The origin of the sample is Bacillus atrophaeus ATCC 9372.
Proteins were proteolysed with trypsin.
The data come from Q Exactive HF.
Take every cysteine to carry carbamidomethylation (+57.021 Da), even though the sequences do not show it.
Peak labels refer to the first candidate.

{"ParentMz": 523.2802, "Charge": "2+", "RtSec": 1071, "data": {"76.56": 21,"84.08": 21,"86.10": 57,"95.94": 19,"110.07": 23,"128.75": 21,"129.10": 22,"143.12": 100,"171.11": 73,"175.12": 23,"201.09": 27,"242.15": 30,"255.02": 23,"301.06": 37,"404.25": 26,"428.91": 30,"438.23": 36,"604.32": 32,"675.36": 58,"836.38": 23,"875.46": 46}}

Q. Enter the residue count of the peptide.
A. The peptide is 10 residues long.

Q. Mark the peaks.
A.
ion	m/z
y3	404.25
y5	604.32
y6	675.36
y8	875.46
y8++	438.23
b2	171.11
b3	242.15
y1-H2O	129.10
a2	143.12
internal-AE	201.09
Imm-K-NH3	84.08
Imm-L/I	86.10

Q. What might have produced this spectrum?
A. GLAEAEAKEK (99%)

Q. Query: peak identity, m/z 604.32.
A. At m/z 604.32 the ion is y5, which denotes the last 5 residues (EAKEK), charge 1+.

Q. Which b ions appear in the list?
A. b2 and b3.

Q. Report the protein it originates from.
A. Flotillin-like protein (BATR1942_13320, A0ABM5M099), residues 388 to 397.

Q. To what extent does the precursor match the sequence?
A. With a calculated m/z of 523.2798, the error comes to +0.7 ppm.